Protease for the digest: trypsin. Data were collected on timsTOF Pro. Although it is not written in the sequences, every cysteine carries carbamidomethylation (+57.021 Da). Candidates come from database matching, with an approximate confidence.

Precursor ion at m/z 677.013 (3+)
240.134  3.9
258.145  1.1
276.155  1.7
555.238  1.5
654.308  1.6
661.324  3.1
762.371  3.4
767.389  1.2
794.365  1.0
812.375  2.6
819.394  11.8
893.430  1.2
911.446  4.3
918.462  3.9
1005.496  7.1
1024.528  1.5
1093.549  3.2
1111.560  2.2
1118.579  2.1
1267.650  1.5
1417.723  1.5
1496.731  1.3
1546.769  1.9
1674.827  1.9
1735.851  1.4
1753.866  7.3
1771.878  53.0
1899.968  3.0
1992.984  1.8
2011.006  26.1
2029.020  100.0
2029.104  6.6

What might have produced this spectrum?
EKPQEAEVISVGTGGRDEK, probability 99%

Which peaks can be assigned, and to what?
| m/z | ion |
|---|---|
| 240.134 | b2-H2O |
| 258.145 | b2 |
| 276.155 | y2 |
| 555.238 | internal PQEAE |
| 654.308 | internal PQEAEV |
| 661.324 | y6 |
| 762.371 | y7 |
| 794.365 | b7-H2O |
| 812.375 | b7 |
| 819.394 | y8 |
| 893.430 | b8-H2O |
| 911.446 | b8 |
| 918.462 | y9 |
| 1005.496 | y10 |
| 1024.528 | b9 |
| 1093.549 | b10-H2O |
| 1111.560 | b10 |
| 1118.579 | y11 |
| 1267.650 | b12 |
| 1417.723 | y14 |
| 1546.769 | y15 |
| 1674.827 | y16 |
| 1735.851 | b17-H2O |
| 1753.866 | b17 |
| 1771.878 | y17 |
| 1899.968 | y18 |
| 2029.020 | p |

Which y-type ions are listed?
y2, y6, y7, y8, y9, y10, y11, y14, y15, y16, y17 and y18.

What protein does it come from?
Co-chaperonin GroES (groES, B2UKV7), residues 34 to 52.

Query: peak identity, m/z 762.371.
Ion y7 is the peak at m/z 762.371: the last 7 residues (TGGRDEK), charge 1+.